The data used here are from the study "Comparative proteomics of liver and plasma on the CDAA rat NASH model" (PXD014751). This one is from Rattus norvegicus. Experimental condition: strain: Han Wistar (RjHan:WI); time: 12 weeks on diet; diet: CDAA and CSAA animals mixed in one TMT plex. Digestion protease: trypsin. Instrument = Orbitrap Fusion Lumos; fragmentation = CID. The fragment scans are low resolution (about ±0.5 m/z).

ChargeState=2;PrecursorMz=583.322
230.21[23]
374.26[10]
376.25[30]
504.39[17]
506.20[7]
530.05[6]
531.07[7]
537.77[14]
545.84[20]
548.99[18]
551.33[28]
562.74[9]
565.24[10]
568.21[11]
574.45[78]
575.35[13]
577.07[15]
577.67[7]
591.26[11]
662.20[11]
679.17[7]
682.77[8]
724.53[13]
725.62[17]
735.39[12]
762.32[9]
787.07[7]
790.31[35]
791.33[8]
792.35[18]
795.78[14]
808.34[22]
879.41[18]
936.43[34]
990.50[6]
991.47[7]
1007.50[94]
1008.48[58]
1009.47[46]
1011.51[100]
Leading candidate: (+229.16)-GSGC(+57.02)AQK(+229.16)
Estimated probability: 99%
Elemental formula: C42[13C]8H86N12[15N]2O15S
Matched intensity: 31%
Protein match: Serine protease 1 (PRSS1, P00760)
Position in protein: 217-223
Neutral mass: 1164.629 Da
Order not shown by the fragments: none
Annotation:
374.26,b_2
376.25,y_1
504.39,y_2
574.45,parent-18(2+)
575.35,y_3
591.26,b_4
662.20,b_5
735.39,y_4
762.32,a_6
790.31,b_6
791.33,b_6 isotope
792.35,y_5
879.41,y_6